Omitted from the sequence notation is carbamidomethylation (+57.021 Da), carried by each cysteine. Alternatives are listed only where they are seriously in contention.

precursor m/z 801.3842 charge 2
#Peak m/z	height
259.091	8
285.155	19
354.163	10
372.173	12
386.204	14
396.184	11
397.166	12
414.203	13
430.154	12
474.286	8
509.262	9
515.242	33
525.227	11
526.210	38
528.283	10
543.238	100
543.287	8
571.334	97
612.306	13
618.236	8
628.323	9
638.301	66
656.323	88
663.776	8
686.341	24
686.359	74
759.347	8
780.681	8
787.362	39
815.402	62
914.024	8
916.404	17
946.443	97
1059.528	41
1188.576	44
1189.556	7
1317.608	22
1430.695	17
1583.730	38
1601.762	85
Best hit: GNIEEIMEDPWIR
Confidence: 0.99
Also possible: none in contention
Precursor error: -1.1 ppm
Intensity explained: 78%
Bonds covered: 9 of 12
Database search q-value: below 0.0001
From protein: Nitrogen permease reactivator protein (NPR1, P22211)
Protein positions: 731-743
Taxon: Saccharomyces cerevisiae
Stretches of unproven order: G1-N2, W11-R13
Ions assigned:
543.238  b5
946.443  y7
571.334  y4
656.323  b6
1601.762  parent
686.359  y5
815.402  y6
1188.576  y9
1059.528  y8
787.362  b7
526.210  b5-NH3
515.242  a5
1317.608  y10
285.155  b3
916.404  b8
1430.695  y11
397.166  b4-NH3
372.173  int. IEE
525.227  b5-H2O
396.184  b4-H2O
354.163  int. IEE-H2O
474.286  y3
259.091  int. EE

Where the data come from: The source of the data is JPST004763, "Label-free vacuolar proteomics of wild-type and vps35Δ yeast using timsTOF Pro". Sample from Saccharomyces cerevisiae. Sample conditions: strain: BY4741; material: isolated vacuoles; genotype: vps35 deletion; time: stationary phase. Proteins were proteolysed with trypsin. Spectrometer: timsTOF Pro.